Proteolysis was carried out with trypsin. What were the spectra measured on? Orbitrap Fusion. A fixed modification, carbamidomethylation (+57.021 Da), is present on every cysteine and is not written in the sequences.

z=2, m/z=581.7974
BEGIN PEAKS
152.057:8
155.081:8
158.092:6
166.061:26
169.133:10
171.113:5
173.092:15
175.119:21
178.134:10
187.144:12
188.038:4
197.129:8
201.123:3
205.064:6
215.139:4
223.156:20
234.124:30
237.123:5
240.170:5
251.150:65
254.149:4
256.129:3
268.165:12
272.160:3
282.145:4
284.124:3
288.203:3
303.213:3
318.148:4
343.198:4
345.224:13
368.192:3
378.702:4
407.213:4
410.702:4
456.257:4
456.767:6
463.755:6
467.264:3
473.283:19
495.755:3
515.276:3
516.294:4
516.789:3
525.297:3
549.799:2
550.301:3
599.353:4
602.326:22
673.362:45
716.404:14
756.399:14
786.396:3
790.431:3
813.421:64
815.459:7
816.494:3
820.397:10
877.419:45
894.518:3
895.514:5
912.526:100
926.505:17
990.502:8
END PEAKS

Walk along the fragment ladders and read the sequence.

Since the precursor at m/z 581.7974 has charge 2+, its neutral mass is 1161.580 Da.

Series: y; read from: C-terminus; start: water plus a proton (19.018):
y1 175.119: +156.101 = R
y2 288.203: +113.084 = L/I
y3 345.224: +57.021 = G
y4 473.283: +128.059 = Q
y5 602.326: +129.043 = E
y6 673.362: +71.036 = A
y7 820.397: +147.035 = M(+15.99)
y8 877.419: +57.022 = G
y9 990.502: +113.083 = L/I
Last y ion to MH+: 172.09 = a gap consistent with A + T

Start at 1.007 (a proton) and follow the b series from the N-terminus:
b2 173.092: +172.085 = a gap consistent with A + T
b4 343.198: +170.106 = a gap consistent with A + V, or G + L/I

Result: [172.085]LGM(+15.99)AEQGLR, incomplete where a mass is shown. L stands for leucine or isoleucine, which have the same mass.

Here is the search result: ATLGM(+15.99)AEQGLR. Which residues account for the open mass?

AT weighs 172.085, for the gap of 172.085.
Whole peptide: calculated 1161.581 Da, measured 1161.580.

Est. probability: 0.99
Ion assignments: y1 at 175.119, y2 at 288.203, y3 at 345.224, y4 at 473.283, y5 at 602.326, y6 at 673.362, y7 at 820.397, y7^2+ at 410.702, y8 at 877.419, y9 at 990.502, y9^2+ at 495.755, b2 at 173.092, b4 at 343.198, y1-NH3 at 158.092, y4-NH3 at 456.257, y7-CH4SO at 756.399, y7-CH4SO^2+ at 378.702, y8-CH4SO at 813.421, y9-CH4SO at 926.505, y9-CH4SO^2+ at 463.755, b2-H2O at 155.081, b3-H2O at 268.165, p-CH4SO^2+ at 549.799, internal-TLG-H2O at 254.149, internal-TLG at 272.160, internal-LGM(+15.99) at 318.148, p-CH4SO^2+ 13C at 550.301